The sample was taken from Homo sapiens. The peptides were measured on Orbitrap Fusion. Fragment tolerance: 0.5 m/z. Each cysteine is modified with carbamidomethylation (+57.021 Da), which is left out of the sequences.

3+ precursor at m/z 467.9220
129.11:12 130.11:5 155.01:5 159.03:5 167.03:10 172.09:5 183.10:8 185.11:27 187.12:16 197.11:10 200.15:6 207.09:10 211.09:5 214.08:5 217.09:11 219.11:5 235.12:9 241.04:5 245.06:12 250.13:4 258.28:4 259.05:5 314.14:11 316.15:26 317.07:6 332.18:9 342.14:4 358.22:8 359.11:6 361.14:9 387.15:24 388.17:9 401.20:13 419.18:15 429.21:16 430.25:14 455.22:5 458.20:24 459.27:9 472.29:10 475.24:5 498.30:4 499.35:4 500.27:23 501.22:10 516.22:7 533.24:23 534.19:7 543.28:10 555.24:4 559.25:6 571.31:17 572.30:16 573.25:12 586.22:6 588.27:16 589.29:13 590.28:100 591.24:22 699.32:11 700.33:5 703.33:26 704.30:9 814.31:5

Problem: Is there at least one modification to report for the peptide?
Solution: Yes, the following: a heavy SILAC label on R13.

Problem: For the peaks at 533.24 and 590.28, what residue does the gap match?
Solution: The gap amounts to 57.04; the matching residue is glycine (G) at residue mass 57.02.

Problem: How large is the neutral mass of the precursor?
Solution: 1400.744 Da, calculated as (m/z − 1.00728) × 3.

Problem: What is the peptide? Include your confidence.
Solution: LPFAAAQIGNSFR(+10) (prob. 0.99)

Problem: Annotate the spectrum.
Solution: 183.10 = a2, 185.11 = y1, 211.09 = b2, 314.14 = y2-H2O, 332.18 = y2, 358.22 = b3, 401.20 = y3-H2O or a4, 419.18 = y3, 429.21 = b4, 472.29 = a5, 500.27 = b5, 501.22 = b5 iso1, 516.22 = y4-NH3, 533.24 = y4, 534.19 = y4 iso1, 571.31 = b6, 590.28 = y5, 591.24 = y5 iso1, 699.32 = b7, 700.33 = b7 iso1, 703.33 = y6, 704.30 = y6 iso1

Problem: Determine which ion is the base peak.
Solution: At m/z 590.28: y5, corresponding to the last 5 residues (GNSFR), charge 1+.

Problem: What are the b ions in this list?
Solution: b2, b3, b4, b5, b6 and b7.

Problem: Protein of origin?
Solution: Glycine--tRNA ligase (GARS1, P41250), residues 319 to 331.

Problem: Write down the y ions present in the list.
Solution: y1, y2, y3, y4, y5 and y6.